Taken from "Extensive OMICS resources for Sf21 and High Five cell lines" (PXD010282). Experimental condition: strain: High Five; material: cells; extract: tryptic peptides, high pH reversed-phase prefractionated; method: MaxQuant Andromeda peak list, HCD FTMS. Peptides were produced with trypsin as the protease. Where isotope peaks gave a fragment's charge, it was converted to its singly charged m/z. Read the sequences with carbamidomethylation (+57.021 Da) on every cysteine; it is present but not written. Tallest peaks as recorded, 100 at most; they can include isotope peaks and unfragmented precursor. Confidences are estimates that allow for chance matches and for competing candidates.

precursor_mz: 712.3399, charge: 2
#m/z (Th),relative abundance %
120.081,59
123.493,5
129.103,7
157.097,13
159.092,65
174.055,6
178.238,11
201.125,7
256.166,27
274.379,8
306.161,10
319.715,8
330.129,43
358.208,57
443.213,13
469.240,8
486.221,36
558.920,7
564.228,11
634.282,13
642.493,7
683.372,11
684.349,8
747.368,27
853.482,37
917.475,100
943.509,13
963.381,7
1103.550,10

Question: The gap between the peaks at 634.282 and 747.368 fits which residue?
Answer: A gap of 113.086 fits leucine or isoleucine (L/I), residue mass 113.084.

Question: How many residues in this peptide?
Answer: Length: 11 residues.

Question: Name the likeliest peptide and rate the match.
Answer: (+42.01)-MFWGLIM(+15.99)EPNK
Confidence in the match: 0.99

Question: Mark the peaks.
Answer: 358.208 (y3), 634.282 (y5), 747.368 (y6), 917.475 (y8), 1103.550 (y9), 174.055 (b1), 564.228 (b4), 129.103 (y1-H2O), 469.240 (y4-H2O), 683.372 (y6-CH4SO), 853.482 (y8-CH4SO), 120.081 (imm(F)), 159.092 (imm(W))

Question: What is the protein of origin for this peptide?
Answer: 46 kDa FK506-binding nuclear protein (FKBP46, Q26486, Spodoptera frugiperda), residues 1 to 11 (shared; other genes: 4).

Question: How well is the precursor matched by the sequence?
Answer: With a calculated m/z of 712.3411, the error comes to -1.6 ppm.